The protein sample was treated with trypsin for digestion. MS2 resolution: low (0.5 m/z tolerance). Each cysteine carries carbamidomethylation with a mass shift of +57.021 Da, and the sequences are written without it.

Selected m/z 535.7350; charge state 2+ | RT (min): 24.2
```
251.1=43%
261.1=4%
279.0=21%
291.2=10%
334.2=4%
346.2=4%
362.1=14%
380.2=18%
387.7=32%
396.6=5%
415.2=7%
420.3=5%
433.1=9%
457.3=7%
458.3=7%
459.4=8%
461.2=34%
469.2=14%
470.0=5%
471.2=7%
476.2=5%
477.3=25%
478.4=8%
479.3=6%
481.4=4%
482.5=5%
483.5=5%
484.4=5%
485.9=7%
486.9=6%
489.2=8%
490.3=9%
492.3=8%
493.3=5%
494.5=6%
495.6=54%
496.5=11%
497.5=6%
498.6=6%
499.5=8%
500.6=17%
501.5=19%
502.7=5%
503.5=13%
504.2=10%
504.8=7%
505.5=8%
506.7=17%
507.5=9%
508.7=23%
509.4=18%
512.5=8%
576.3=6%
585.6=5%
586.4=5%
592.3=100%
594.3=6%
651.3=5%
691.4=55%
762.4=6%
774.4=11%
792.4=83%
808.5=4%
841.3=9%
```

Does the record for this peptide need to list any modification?
None.

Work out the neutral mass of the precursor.
In daltons, 1069.455, from (m/z − 1.00728) × 2.

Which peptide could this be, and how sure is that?
DYTVDGESGK (prob. 0.99)

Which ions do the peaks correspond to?
251.1: a2, 261.1: b2-H2O, 279.0: b2, 291.2: y3, 362.1: b3-H2O, 380.2: b3, 387.7: y8-H2O^2+, 420.3: y4, 461.2: b4-H2O, 477.3: y5, 576.3: b5-H2O, 592.3: y6, 594.3: b5, 651.3: b6, 691.4: y7, 762.4: b7-H2O, 774.4: y8-H2O, 792.4: y8

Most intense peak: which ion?
The annotation at m/z 592.3 is y6, which stands for the last 6 residues (DGESGK), charge 1+.

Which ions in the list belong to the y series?
y3, y4, y5, y6, y7 and y8.

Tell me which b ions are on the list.
b2, b3, b5 and b6.